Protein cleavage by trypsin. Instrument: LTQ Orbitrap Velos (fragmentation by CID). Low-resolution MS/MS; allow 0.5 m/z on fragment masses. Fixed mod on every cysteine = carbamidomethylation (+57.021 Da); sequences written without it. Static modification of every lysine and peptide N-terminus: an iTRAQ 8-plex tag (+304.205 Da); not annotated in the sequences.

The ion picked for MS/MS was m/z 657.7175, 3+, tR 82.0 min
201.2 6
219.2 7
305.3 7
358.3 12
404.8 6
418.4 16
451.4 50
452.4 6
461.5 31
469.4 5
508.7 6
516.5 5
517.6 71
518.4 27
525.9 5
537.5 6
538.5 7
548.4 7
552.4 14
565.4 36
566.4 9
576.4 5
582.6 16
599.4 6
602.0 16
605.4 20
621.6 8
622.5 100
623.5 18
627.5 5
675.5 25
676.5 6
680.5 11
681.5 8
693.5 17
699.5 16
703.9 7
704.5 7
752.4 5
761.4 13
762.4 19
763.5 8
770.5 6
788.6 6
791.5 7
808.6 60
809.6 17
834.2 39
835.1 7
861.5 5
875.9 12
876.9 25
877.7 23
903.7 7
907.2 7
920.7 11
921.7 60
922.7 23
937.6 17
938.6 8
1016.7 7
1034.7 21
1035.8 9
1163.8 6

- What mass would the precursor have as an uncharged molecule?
  1970.131 Da, the result of (m/z minus 1.00728) times 3.

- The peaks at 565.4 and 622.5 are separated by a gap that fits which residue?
  The gap equals 57.1 and corresponds to glycine (G), which has a residue mass of 57.0.

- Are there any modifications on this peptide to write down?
  No.

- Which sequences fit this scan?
  LVYQIIEDAGNK
Confidence: very high, 99%

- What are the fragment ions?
  418.4 -> b1, 451.4 -> y1, 452.4 -> y1 M+1, 461.5 -> b5++, 469.4 -> y6++, 517.6 -> b2, 518.4 -> b2 M+1, 525.9 -> y7++, 548.4 -> y2-NH3, 565.4 -> y2, 566.4 -> y2 M+1, 582.6 -> y8++ or b7++, 605.4 -> y3-NH3, 622.5 -> y3, 623.5 -> y3 M+1, 675.5 -> b9++ or y4-H2O, 680.5 -> b3, 693.5 -> y4, 761.4 -> b11++, 808.6 -> y5 or b4, 903.7 -> b5-H2O, 921.7 -> b5, 922.7 -> b5 M+1, 937.6 -> y6, 938.6 -> y6 M+1, 1034.7 -> b6, 1035.8 -> b6 M+1

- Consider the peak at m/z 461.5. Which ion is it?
  Ion b5++ is the peak at m/z 461.5: the first 5 residues (LVYQI), charge 2+.

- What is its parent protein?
  DNA-directed RNA polymerase III subunit RPC6 (Polr3f, A6K758, Rattus norvegicus), residues 149 to 160; it is shared, with other genes numbering 1.

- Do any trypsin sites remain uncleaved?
  No missed cleavages.

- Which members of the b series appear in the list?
  b1, b2, b3, b5, b6 and b11.